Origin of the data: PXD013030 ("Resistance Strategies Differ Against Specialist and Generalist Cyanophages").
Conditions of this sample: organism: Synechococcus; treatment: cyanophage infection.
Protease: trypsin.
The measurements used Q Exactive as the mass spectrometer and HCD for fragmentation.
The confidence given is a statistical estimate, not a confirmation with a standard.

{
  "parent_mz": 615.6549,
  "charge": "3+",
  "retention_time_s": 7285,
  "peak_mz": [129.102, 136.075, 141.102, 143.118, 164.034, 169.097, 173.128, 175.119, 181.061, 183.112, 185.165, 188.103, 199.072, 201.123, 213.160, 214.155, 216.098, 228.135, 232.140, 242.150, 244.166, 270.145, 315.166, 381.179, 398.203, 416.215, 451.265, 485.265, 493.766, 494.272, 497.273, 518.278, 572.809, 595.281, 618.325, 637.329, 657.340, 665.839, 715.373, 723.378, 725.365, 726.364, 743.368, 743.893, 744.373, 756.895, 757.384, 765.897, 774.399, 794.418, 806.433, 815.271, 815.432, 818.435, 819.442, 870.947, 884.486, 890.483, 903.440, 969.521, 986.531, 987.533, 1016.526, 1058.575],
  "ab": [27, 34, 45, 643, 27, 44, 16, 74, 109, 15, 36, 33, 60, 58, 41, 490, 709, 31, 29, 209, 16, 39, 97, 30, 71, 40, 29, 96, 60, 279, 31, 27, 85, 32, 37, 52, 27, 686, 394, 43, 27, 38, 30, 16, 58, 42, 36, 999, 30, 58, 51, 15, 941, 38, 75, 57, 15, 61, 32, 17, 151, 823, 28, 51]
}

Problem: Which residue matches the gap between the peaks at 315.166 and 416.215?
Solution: Gap 101.049: threonine (T), residue mass 101.048.

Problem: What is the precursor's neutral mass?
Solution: The neutral mass is 1843.943 Da, from (m/z − 1.00728) × 3.

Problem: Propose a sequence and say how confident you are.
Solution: SQVTVGENEGIESALRR (confident)

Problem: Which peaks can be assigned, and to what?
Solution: int. VT-CO at 173.13, y1 at 175.12, int. VT-H2O at 183.11, a2 at 188.10, b2-NH3 at 199.07, int. VT at 201.12, b2 at 216.10, int. QV at 228.14, b3 at 315.17, b4-H2O at 398.20, b4 at 416.22, y8²⁺ at 451.27, b5-H2O at 497.27, y10²⁺ at 572.81, y11²⁺ at 637.33, y12²⁺ at 665.84, y13²⁺ at 715.37, y14-H2O²⁺ at 756.90, y14-NH3²⁺ at 757.38, y14²⁺ at 765.90, y15-H2O²⁺ at 806.43, y15²⁺ at 815.43, y16-NH3²⁺ at 870.95

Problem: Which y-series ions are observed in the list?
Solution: y1, y8, y10, y11, y12, y13, y14 and y15.

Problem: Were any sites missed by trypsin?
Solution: The peptide has 1, after R16.

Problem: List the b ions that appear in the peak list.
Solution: b2, b3 and b4.

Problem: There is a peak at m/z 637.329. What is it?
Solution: The ion y11²⁺ accounts for m/z 637.329: the last 11 residues (ENEGIESALRR), charge 2+.